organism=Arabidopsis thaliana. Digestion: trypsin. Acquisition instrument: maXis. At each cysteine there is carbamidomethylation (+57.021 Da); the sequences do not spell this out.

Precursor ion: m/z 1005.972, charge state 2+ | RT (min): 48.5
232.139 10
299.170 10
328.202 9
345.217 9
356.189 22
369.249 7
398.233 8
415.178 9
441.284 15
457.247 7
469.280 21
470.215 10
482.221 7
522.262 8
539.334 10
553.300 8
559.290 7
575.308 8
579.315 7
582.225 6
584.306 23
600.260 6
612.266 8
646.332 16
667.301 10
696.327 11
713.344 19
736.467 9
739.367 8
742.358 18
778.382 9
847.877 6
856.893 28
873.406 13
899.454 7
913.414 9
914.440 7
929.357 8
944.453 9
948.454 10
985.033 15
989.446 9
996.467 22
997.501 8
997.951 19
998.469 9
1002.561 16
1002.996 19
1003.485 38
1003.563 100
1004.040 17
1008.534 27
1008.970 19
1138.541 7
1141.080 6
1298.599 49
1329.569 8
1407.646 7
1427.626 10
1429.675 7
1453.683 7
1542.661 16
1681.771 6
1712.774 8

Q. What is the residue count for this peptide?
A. It contains 19 residues.

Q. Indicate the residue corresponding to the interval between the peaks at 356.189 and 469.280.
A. Taking the difference yields 113.091, in agreement with leucine or isoleucine (L/I), residue mass 113.084.

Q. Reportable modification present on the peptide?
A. No reportable modification.

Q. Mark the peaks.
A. 232.139 y2, 299.170 b3, 328.202 y3-NH3, 356.189 b4, 441.284 a5, 457.247 y4-NH3, 469.280 b5, 584.306 b6, 696.327 b7-NH3, 713.344 b7, 742.358 y6, 847.877 y16-H2O(2+), 856.893 y16(2+), 873.406 y7, 913.414 y17(2+), 944.453 y8, 996.467 b10, 998.469 y9-NH3, 1138.541 b12, 1298.599 y12, 1427.626 y13, 1542.661 y14, 1712.774 y16

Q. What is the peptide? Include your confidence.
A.
#1 NALGIDEPDAAAMHMEIGR [99%]

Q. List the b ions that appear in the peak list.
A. b3, b4, b5, b6, b7, b10 and b12.